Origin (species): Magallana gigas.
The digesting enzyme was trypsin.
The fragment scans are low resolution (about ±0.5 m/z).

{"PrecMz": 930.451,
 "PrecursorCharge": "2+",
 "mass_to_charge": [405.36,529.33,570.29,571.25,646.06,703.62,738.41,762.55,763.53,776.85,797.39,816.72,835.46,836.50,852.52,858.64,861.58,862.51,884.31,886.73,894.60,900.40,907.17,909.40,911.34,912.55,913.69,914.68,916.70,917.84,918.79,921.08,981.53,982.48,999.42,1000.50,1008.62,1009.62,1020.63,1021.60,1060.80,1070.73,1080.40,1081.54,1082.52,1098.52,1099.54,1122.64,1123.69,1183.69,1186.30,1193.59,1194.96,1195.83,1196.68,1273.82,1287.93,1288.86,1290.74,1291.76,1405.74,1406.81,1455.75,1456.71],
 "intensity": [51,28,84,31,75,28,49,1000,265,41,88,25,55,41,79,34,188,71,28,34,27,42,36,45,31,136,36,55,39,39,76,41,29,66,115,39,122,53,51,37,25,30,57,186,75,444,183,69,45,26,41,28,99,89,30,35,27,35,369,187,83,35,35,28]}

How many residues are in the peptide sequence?
It has 16 residues.

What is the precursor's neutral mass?
Computed: 1858.887 Da. Method: (m/z − 1.00728) × 2.

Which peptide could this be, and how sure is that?
SGYFDPANFVPFIETR, 99%

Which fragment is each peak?
y3 (405.36), y6 (762.55), y7 (861.58), y8 (1008.62), y9 (1122.64), y11 (1290.74), y11++ (646.06), y12 (1405.74), y14++ (858.64), b5 (570.29), b7 (738.41), b8 (852.52), b9 (999.42), b10 (1098.52), b13 (1455.75), b8-NH3 (835.46), b9-H2O (981.53), b9-NH3 (982.48), b10-NH3 (1081.54), b5 isotope (571.25), y6 isotope (763.53), y7 isotope (862.51), b9 isotope (1000.50), y8 isotope (1009.62), b10-NH3 isotope (1082.52), b10 isotope (1099.54), y9 isotope (1123.69), y11 isotope (1291.76), y12 isotope (1406.81), b13 isotope (1456.71)

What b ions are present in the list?
b5, b7, b8, b9, b10 and b13.

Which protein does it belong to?
non-specific protein-tyrosine kinase (CGI_10014126, K1P9Y6), residues 500 to 515; the same sequence is also encoded elsewhere (other genes: 2).

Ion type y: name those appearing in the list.
y3, y6, y7, y8, y9, y11, y12 and y14.

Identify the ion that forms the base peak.
m/z 762.55 is identified as y6, representing the last 6 residues (PFIETR), charge 1+.